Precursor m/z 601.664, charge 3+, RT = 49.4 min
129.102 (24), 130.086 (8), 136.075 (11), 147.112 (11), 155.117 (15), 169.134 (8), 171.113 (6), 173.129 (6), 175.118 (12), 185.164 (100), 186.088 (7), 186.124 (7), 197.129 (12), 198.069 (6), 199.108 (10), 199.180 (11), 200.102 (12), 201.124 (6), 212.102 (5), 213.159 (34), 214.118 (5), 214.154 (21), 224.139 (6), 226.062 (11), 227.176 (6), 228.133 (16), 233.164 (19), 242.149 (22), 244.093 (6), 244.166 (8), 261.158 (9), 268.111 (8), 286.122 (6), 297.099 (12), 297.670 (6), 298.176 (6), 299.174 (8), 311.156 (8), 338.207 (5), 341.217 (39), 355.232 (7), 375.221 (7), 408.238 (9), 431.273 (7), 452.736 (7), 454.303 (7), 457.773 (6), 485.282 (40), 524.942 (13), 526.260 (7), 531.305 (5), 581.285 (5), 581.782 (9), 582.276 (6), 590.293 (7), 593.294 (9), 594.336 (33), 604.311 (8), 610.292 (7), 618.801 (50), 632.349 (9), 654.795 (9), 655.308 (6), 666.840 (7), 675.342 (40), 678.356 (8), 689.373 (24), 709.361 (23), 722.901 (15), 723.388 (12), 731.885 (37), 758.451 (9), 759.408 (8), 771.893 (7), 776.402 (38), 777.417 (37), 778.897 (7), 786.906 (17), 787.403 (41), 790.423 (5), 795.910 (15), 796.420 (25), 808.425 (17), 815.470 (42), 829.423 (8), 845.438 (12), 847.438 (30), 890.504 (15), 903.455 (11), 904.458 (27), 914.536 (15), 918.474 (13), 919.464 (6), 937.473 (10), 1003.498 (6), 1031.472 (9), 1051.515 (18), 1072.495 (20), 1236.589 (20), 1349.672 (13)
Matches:
- IVQLLGQNEVDYRQK: secure
Modifications: none; Elemental formula: C79H131N23O25; Theoretical neutral mass: 1801.9686 Da; Bond coverage: 13 of 14; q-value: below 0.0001; Organism: Homo sapiens; Precursor neutral mass: 1801.970 Da
Assigned peaks:
129.102: y1-H2O+
130.086: y1-NH3+
136.075: imm. Y
147.112: y1+
171.113: int. LG
185.164: a2+
186.088: int. GQ
199.180: int. LL-CO
213.159: b2+
214.154: int. QL-CO
227.176: int. LL
228.133: int. VQ
242.149: int. QL
244.093: int. NE
297.670: y4++
341.217: b3+
355.232: int. QLL
431.273: y3+
454.303: b4+
526.260: y8++
581.285: y9-H2O++
581.782: y9-NH3++
590.293: y9++
594.336: y4+
610.292: y10-NH3++
618.801: y10++
675.342: y11++
709.361: y5+
731.885: y12++
786.906: y13-H2O++
787.403: y13-NH3++
790.423: y6-H2O+
795.910: y13++
808.425: y6+
845.438: y14++
919.464: y7-H2O+
937.473: y7+
1051.515: y8+
1236.589: y10+
1349.672: y11+
Probably mixed in: AQIHDLVLVGGSTRIPK (3+, m/z 602.02): b2+ 200.102, y2+ 244.166, b6+ 678.356, y7+ 758.451, y8+ 815.470, b8+ 890.504, y9+ 914.536

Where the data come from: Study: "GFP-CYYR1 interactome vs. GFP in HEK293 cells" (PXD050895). Species: Homo sapiens. The proteins had been digested by trypsin. Instrument: Q Exactive HF-X, HCD.